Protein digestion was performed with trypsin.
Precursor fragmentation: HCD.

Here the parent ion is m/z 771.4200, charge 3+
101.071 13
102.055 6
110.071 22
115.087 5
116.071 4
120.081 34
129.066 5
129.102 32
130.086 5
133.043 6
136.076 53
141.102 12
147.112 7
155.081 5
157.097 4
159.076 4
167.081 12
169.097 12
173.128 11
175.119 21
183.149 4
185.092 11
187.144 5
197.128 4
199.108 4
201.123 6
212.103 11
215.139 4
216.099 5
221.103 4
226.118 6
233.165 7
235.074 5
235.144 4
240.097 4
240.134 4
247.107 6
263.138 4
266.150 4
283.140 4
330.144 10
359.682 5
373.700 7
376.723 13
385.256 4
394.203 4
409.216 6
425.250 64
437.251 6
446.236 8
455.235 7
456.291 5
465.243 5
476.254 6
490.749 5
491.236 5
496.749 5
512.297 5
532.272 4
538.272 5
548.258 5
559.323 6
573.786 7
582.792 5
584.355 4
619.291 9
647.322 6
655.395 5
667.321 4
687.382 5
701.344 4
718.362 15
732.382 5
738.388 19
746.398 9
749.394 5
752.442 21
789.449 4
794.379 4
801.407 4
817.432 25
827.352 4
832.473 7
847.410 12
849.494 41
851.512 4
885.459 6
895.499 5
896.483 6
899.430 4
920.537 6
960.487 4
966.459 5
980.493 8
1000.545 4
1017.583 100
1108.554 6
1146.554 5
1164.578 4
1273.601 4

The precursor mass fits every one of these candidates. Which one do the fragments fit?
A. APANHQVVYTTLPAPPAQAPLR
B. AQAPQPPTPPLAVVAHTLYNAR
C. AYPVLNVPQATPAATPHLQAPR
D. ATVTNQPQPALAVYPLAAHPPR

Answer: A

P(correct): 99%
Peak identities:
1017.58	y10
425.25	y8++
136.08	imm Y
849.49	y8
817.43	b8
110.07	imm H
752.44	y7
175.12	y1
718.36	b7
376.72	y7++
101.07	imm Q
169.10	b2
141.10	a2
619.29	b6
980.49	b9
832.47	y8-NH3
647.32	int PANHQV
920.54	y9
409.22	b8++
548.26	int PANHQ
465.24	int PPAQA
456.29	y4
359.68	b7++
655.40	y6
582.79	b11-H2O++
490.75	b9++
187.14	int TL-CO
491.24	b5
732.38	b14++
283.14	int PAN
701.34	b7-NH3
584.36	y5
266.15	int PAP
1164.58	b11-H2O
532.27	b10-H2O++
263.14	int VY
385.26	y3
215.14	int TL
197.13	int TL-H2O
240.13	b3
1000.55	y10-NH3
235.14	int VY-CO